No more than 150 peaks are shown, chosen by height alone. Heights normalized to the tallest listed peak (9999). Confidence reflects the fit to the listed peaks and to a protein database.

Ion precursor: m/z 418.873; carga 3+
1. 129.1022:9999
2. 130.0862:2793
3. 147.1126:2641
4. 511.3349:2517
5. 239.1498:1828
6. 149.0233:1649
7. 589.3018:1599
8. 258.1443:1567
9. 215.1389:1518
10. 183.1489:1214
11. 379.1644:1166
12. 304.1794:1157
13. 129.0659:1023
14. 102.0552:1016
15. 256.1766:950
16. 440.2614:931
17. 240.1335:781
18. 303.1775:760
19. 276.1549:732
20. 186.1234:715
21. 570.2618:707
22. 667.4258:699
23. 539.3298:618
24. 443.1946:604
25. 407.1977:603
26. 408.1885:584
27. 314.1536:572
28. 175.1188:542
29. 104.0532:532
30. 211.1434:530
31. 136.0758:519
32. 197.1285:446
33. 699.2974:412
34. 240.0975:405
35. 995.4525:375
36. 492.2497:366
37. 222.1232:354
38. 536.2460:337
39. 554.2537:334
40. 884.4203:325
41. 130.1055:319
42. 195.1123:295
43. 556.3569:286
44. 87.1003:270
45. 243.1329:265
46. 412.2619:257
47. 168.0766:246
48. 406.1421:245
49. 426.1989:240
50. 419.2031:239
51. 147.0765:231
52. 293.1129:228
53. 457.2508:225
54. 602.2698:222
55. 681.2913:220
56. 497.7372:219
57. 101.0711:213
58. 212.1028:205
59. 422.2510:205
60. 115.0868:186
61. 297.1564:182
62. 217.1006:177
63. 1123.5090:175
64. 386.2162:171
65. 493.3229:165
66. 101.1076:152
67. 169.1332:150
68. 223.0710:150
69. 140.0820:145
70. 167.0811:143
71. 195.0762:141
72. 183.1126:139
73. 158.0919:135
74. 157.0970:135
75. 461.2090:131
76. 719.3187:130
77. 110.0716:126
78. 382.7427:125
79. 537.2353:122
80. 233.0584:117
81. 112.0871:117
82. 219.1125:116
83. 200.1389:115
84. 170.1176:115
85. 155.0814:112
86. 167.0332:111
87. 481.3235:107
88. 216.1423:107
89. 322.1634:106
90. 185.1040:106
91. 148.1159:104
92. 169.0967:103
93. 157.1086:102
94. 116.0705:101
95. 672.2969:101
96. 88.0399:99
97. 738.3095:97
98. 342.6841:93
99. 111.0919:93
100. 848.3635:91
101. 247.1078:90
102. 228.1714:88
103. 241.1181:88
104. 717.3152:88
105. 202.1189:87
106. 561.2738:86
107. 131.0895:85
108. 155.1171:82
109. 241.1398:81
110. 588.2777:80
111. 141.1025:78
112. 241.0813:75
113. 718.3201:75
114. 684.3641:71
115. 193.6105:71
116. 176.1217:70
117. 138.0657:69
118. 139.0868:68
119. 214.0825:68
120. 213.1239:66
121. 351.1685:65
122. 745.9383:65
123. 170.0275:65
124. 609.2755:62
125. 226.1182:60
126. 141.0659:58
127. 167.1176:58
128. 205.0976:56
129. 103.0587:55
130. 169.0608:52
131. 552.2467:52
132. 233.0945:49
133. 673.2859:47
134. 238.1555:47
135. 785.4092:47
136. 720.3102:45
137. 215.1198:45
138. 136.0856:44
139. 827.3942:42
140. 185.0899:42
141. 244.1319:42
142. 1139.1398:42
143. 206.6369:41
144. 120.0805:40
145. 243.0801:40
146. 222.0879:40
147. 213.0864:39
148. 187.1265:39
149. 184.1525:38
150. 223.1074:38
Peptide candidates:
- IEQGKEYMEK | very strong
Molecular formula: C54H87N13O19S; Cleavages seen: 8 of 9; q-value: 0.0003; Taxon: Priestia megaterium; Observed mass: 1253.597 Da; Stretches of unproven order: I1-E2
Ion assignments: 101.0711 (imm Q); 101.1076 (imm K); 102.0552 (imm E); 103.0587 (imm E 13C); 104.0532 (imm M); 129.1022 (y1-H2O); 130.0862 (y1-NH3); 130.1055 (y1-H2O 13C); 131.0895 (y1-NH3 13C); 136.0758 (imm Y); 147.1126 (y1); 148.1159 (y1 13C); 215.1389 (a2); 216.1423 (a2 13C); 243.1329 (b2); 258.1443 (y2-H2O); 276.1549 (y2); 407.1977 (y3); 497.7372 (y8-H2O++); 552.2467 (y4-H2O); 570.2618 (y4); 681.2913 (y5-H2O); 699.2974 (y5); 827.3942 (y6); 884.4203 (y7); 995.4525 (y8-NH3); 1123.5090 (y9-H2O)
Likely also present: VRPSVKPICEK [z=3] - 256.1766 (b2); 379.1644 (y3); 440.2614 (b4); 492.2497 (y4); 539.3298 (b5); 589.3018 (y5); 667.4258 (b6)

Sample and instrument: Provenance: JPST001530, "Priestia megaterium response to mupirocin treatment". The sample was sourced from Priestia megaterium NBRC 15308 = ATCC 14581. Recorded for this sample: strain: NBRC 15308 (ATCC 14581). The protease used was trypsin. What were the spectra measured on? Q Exactive.